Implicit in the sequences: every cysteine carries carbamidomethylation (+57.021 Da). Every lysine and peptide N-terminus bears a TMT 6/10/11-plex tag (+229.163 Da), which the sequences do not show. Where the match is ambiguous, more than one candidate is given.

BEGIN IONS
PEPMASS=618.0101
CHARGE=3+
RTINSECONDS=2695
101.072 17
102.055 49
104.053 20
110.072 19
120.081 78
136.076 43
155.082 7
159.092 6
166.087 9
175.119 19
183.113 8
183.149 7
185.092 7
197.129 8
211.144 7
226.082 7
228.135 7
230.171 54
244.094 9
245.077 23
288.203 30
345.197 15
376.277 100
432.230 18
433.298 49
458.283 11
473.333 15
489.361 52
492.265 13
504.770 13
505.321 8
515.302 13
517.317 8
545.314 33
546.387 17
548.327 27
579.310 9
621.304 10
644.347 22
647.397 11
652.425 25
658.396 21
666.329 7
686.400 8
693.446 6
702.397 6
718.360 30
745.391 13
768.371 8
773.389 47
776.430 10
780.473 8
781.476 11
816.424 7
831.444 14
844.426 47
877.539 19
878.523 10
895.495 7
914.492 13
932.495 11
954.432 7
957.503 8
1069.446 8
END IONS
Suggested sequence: DLGEEALNEYLK
Certainty: near certain
Modified residues: only the fixed ones; Precursor error: +2.9 ppm; Bonds covered: 10 of 11; Protein match: Mitochondrial 10-formyltetrahydrofolate dehydrogenase (ALDH1L2, Q3SY69); Residues: 904-915; Neutral mass: 1851.008 Da; Residues the ladder does not order: N8-E9
Annotation:
y1 376.277
y2 489.361
y3 652.425
b1 345.197
b2 458.283
b3 515.302
b4 644.347
b5 773.389
b6 844.426
b7 957.503
a5 745.391
Imm-E 102.055
Imm-Y 136.076
intact tag 230.171

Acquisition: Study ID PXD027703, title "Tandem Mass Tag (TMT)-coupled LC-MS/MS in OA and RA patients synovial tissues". The sample originates from Homo sapiens. Experimental condition: run type: fraction series; material: synovial tissue; mixed groups: rheumatoid arthritis pools and osteoarthritis pools; extract: high pH reversed-phase peptide fraction. Proteolysis was carried out with trypsin. The fragmentation method was HCD, and the measurements were made on Q Exactive.